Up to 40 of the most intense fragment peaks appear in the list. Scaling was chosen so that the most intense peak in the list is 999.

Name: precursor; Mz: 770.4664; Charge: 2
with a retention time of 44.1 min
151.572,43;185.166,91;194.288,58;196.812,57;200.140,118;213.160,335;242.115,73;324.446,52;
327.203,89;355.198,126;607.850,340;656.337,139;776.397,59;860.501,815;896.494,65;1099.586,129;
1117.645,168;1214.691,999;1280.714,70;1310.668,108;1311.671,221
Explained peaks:
ion	m/z
y8	860.501
y11 +GSL	1117.645
y12 +P	1214.691
y12(2+)	607.850
b2 +VL	213.160
a2	185.166
int(PGS)	242.115
int(IPGS)	355.198
Leading candidate: VLIPGSLPAVFTGLR
Conf.: 90%
Also possible: -
Mods: none
Chemical formula: C73H122N18O18
Calculated mass: 1538.9184 Da
Precursor error: -0.1 ppm
Intensity explained: 71%
Cleavages seen: 4 of 14
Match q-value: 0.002
Species: Ferrimicrobium acidiphilum
Neutral mass: 1538.918 Da
Peptide ends: one end was not made by the enzyme

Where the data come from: This one is from Ferrimicrobium acidiphilum DSM 19497. Proteins were proteolysed with trypsin. Instrument and fragmentation method: Orbitrap Fusion, HCD.